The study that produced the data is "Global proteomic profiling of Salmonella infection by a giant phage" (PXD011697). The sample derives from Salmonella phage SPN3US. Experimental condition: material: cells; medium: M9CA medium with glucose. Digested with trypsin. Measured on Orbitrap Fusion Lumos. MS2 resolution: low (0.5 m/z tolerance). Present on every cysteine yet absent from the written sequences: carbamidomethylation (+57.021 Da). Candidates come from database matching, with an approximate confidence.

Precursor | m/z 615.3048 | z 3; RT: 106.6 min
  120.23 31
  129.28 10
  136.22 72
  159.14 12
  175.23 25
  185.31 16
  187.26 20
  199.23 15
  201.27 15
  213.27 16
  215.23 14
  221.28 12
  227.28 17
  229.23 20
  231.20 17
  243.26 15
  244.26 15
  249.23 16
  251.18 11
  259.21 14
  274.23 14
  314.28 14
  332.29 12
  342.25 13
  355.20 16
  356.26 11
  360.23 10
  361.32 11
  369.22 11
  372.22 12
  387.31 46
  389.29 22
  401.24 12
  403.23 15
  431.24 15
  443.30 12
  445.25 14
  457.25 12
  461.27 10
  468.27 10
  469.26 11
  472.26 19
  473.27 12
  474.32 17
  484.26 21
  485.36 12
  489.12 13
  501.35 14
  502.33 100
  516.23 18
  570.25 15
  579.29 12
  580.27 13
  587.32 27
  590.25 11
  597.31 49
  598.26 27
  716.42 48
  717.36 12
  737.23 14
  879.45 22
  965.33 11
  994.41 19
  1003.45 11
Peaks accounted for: y1 = 175.23; y2 = 274.23; y3 = 387.31; y4 = 502.33; y6 = 716.42; y7 = 879.45; y8 = 994.41; b2 = 249.23; b6 = 737.23; b8 = 965.33; y5-H2O = 597.31; b4-H2O = 461.27; b5-H2O = 590.25; y3-H2O or b6^2+ = 369.22; imm F = 120.23; imm Y = 136.22; y6 M+1 = 717.36
Likeliest peptide: FTTEEEIDYTIDLVR
Conf.: 0.99
Calculated monoisotopic mass: 1842.8887 Da
Error: +2.1 ppm
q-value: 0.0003